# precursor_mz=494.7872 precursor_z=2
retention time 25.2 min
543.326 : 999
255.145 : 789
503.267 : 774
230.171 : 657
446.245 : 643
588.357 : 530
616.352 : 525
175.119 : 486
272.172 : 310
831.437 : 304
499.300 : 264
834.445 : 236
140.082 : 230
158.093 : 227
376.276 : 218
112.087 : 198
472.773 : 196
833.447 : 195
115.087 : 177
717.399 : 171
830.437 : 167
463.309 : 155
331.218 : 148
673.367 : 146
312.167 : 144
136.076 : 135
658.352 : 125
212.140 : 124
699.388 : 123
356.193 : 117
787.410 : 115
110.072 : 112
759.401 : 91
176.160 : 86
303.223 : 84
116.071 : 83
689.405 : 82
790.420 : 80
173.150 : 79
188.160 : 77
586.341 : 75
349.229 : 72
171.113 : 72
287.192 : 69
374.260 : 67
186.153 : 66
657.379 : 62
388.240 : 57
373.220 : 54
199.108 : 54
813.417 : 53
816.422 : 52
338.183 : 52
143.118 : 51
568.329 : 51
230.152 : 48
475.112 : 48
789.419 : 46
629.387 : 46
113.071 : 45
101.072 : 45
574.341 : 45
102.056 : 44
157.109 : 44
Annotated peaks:
y1	175.119
y2	272.172
y6	658.352
b1	331.218
b2	388.240
b4	588.357
b5	717.399
y1-H2O	157.109
y1-NH3	158.093
y2-NH3	255.145
b5-H2O	699.388
a1	303.223
a5	689.405
imm. E	102.056
imm. R-NH3	112.087
tag ion	230.171
Peptide: [+229.1629]-TGVTEPR
Estimated confidence: 65%
Other candidates: [+229.1629]-ASIDTPR, probability 30%
More than one peptide fits the precursor and some of the fragments.
Precursor neutral mass: 987.560 Da

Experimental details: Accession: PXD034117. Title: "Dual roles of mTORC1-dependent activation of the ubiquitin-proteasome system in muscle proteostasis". This sample is of Mus musculus origin. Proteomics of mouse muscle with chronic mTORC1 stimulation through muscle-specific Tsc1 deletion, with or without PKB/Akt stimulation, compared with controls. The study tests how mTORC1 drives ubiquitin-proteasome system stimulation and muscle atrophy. Sample conditions: material: skeletal muscle. The proteins underwent trypsin digestion. The peptides were measured on Q Exactive HF.